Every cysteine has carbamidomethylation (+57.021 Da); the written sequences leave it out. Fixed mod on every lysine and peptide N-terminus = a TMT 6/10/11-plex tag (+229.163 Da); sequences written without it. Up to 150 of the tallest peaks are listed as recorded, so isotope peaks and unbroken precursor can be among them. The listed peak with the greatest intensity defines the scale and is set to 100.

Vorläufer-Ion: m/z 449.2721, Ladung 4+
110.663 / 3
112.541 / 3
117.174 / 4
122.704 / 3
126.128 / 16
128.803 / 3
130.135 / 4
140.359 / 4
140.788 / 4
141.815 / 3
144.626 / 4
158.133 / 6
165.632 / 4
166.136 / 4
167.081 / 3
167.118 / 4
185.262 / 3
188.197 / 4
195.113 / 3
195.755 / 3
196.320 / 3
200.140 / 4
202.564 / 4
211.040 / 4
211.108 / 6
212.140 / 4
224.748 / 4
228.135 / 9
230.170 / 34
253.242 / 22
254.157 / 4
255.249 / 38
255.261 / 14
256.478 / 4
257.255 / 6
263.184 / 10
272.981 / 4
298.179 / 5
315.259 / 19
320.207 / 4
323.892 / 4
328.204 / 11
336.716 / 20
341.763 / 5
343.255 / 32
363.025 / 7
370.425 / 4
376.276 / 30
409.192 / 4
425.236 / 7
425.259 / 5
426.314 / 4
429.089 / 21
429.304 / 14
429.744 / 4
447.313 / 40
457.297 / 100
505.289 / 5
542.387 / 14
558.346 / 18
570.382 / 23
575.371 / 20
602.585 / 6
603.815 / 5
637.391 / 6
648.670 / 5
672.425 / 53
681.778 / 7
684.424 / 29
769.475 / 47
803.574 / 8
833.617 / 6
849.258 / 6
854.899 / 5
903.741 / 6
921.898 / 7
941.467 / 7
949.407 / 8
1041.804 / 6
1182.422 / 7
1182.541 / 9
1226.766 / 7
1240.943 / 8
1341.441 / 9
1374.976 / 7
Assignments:
376.276 y1
447.313 y2
575.371 y3
672.425 y4
336.716 y4²⁺
769.475 y5
343.255 b1
457.297 b2
570.382 b3
684.424 b4
558.346 y3-NH3
328.204 y4-NH3²⁺
315.259 a1
429.304 a2
542.387 a3
167.118 internal-PP-CO
195.113 internal-PP
200.140 internal-NL-CO
228.135 internal-NL
230.170 cleaved tag
126.128 reporter
130.135 reporter
Putative peptide: INLNLNNPPQAK (confidence 99%)
Molecular formula: C74[13C]8H138N20[15N]2O22; Theoretical neutral mass: 1793.0565 Da; Intensity explained: 58%; Cleavages seen: 9 of 11; Protein's organism: Cyprinodon variegatus

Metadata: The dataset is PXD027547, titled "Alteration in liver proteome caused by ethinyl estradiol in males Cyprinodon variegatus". Sample: Cyprinodon variegatus. Liver proteins extracted in urea/thiourea/CHAPS by sonication, acetone precipitated, trypsin digested, TMT10-plex labelled, pooled, high-pH reversed-phase fractionated into 8 fractions; nanoLC (EASY-nLC) ESI-MS/MS on LTQ Orbitrap Elite. Sample details: run type: fraction series; material: liver; sex: male; TMT mix: 5 ethinyl estradiol 100 ng/L pools and 5 solvent control (DMSO) pools; time: 7 days exposure. Protein cleavage by trypsin. The peptides were measured on LTQ Orbitrap Elite.